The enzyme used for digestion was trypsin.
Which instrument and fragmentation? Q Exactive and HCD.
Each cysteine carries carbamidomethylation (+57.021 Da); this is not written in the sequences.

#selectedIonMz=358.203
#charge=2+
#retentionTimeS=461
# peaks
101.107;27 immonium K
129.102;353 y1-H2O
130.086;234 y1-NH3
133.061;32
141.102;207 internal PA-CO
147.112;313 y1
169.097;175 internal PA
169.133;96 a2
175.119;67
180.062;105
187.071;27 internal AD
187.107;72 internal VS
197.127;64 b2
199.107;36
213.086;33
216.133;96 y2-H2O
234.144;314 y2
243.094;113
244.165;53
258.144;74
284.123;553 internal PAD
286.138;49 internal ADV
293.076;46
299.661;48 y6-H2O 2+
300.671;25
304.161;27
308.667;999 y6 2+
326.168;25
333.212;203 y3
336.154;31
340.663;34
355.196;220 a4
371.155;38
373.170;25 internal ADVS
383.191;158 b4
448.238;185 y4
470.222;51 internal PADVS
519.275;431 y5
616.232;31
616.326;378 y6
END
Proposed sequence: VPADVSK [99%]
Modifications: none; Backbone bonds with an ion: 6 of 6; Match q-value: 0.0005; Measured neutral mass: 714.391 Da; Residues the ladder does not order: none